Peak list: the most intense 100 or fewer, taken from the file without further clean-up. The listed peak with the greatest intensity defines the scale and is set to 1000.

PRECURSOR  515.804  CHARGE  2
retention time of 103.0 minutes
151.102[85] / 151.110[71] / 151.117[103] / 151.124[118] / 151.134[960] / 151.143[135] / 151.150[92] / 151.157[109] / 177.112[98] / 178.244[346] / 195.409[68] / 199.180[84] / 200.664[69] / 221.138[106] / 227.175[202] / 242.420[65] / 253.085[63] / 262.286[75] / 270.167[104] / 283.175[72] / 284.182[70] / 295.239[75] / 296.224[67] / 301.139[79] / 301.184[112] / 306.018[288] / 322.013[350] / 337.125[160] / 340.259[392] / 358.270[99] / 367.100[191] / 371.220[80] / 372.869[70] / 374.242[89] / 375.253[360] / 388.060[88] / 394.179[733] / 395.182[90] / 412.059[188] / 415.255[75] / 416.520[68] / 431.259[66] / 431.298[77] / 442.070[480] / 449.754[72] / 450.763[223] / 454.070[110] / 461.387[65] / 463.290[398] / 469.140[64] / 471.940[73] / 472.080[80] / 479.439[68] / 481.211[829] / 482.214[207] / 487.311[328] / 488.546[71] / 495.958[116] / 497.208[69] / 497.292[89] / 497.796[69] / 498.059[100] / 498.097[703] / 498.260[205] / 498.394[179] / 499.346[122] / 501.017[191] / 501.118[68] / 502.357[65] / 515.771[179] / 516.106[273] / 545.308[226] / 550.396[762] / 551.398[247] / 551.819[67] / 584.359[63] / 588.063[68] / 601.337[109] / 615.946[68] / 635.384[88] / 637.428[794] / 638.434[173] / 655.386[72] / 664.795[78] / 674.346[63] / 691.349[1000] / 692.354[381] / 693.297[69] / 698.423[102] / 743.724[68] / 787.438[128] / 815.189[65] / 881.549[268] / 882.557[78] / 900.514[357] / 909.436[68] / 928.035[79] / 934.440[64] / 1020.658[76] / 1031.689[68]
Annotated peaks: 394.179 y3, 481.211 y4, 691.349 y6, 227.175 b2, 340.259 b3, 550.396 b5, 637.428 b6, 881.549 b8, 199.180 a2, 395.182 y3 isotope, 482.214 y4 isotope, 551.398 b5 isotope, 638.434 b6 isotope, 692.354 y6 isotope, 882.557 b8 isotope
Proposed peptides:
  LLLPISPFM: 0.99
PTMs: none
Formula: C51H83N9O11S
Share of listed intensity explained: 34%
Protein match: NADH-ubiquinone oxidoreductase chain 2 (MT-ND2, P03891)
Residues: 335-343
Order not fixed by the main ion series: P4-I5, P7-F8
Another precursor seems to contribute: FLNGLEILL, charge 2, m/z 516.31; its peaks: 358.270 y3, 487.311 y4, 545.308 b5, 674.346 b6, 787.438 b7, 900.514 b8

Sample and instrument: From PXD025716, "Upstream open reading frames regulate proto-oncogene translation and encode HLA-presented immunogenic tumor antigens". Source organism: Homo sapiens. Sample details: material: CD34-enriched hematopoietic progenitor cells from mobilized blood; clinical group: benign (no hematological malignancy); extract: HLA class I peptides (W6/32 immunoaffinity); method: nano-LC-MS/MS, Orbitrap Fusion Lumos, CID, positive. The experiment did not involve protease digestion of the sample. Frag. method: CID.